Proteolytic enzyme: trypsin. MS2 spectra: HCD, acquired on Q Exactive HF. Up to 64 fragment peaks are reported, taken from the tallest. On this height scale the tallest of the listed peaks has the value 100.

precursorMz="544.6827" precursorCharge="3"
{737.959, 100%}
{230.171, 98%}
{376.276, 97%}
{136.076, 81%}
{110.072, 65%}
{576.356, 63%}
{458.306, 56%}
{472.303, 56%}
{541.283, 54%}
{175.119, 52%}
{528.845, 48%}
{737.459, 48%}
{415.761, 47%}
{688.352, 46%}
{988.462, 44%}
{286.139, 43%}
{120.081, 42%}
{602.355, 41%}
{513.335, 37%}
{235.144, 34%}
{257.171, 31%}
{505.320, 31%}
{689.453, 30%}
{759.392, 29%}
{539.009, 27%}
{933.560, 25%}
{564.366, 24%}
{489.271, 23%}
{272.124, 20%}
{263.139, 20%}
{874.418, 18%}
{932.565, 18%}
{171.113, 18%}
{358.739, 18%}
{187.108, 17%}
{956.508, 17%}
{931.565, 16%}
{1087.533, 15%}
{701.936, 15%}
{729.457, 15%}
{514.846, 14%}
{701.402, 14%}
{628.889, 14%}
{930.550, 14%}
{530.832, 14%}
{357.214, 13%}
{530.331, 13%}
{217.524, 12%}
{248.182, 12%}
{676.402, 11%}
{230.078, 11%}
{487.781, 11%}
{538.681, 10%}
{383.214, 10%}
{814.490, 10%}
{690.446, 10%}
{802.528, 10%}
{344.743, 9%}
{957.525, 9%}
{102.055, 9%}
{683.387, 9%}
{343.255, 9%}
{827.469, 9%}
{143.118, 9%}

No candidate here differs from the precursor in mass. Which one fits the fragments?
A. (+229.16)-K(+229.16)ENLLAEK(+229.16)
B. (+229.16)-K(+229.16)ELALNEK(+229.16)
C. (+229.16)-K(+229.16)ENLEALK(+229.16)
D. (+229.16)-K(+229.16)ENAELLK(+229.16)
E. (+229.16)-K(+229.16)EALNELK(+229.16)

Answer: A
Matched fragment ions of the b and y series: 10 for A, 5 for B, 7 for C, 5 for D and 3 for E.

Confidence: confident
Labelled peaks:
m/z 376.276: y1 +K(+229.16)
m/z 505.320: y2 +E
m/z 576.356: y3 +A
m/z 802.528: y5 +LL
m/z 358.739: b2^2 +(+229.16)-K(+229.16)E
m/z 415.761: b3^2 +N
m/z 472.303: b4^2 +L
m/z 528.845: b5^2 +L
m/z 564.366: b6^2 +A
m/z 628.889: b7^2 +E
m/z 538.681: parent-H2O^3
m/z 539.009: parent-NH3^3
m/z 102.055: imm. E
m/z 230.171: cleaved tag
Probably mixed in: (+229.16)-MQLPAGEYHK(+229.16), charge 3, m/z 544.64; its peaks: b2 489.271, y2 513.335, b3 602.355, y3 676.402, b6 827.469, b7 956.508